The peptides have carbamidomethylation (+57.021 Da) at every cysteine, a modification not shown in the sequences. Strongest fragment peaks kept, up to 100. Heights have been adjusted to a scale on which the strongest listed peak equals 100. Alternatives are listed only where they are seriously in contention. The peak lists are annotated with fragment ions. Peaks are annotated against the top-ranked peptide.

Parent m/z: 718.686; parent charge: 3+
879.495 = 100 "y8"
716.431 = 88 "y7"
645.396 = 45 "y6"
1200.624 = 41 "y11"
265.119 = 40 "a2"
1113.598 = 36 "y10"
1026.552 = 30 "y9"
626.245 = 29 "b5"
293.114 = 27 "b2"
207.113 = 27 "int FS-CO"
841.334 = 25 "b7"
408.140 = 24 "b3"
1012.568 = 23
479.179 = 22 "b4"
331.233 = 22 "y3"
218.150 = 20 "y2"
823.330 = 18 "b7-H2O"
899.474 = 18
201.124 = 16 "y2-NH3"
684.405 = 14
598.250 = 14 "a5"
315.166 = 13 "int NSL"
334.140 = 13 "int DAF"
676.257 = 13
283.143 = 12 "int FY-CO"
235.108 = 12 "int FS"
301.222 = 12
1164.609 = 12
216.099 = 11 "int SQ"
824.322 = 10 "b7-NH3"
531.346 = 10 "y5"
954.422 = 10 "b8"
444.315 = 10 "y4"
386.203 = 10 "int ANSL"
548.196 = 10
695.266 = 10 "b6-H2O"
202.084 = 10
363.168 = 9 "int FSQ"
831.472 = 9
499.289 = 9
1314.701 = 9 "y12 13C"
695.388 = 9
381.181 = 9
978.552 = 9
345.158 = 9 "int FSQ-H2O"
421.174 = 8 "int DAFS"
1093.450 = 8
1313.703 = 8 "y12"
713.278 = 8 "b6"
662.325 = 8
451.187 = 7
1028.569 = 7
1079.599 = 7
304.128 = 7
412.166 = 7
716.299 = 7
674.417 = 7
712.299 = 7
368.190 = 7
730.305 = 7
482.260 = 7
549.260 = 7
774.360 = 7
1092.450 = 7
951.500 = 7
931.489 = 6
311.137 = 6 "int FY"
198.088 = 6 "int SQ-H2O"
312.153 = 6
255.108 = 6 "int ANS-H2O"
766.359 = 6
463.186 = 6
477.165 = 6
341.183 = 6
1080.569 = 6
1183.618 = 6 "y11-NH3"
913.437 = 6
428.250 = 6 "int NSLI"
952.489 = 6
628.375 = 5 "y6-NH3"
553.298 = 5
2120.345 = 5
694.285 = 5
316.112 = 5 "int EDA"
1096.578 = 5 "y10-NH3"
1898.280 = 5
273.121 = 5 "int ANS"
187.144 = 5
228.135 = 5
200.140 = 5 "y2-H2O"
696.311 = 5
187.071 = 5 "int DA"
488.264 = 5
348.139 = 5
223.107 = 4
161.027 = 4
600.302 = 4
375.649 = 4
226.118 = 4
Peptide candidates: {"YEDAFSQLSSFYANSLIAK": "99%"}
Monoisotopic mass: 2153.0317 Da | Bond coverage: 16 of 18 | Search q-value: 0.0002 | Protein: Alpha-2-macroglobulin family N-region (PBR_0909, D8DVA9) | Species: Segatella baroniae | Residues the ladder does not order: Y1-E2, A18-K19

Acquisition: The sample is from Segatella baroniae B14. The proteins had been digested by trypsin. Instrument and fragmentation method: Q Exactive HF, HCD.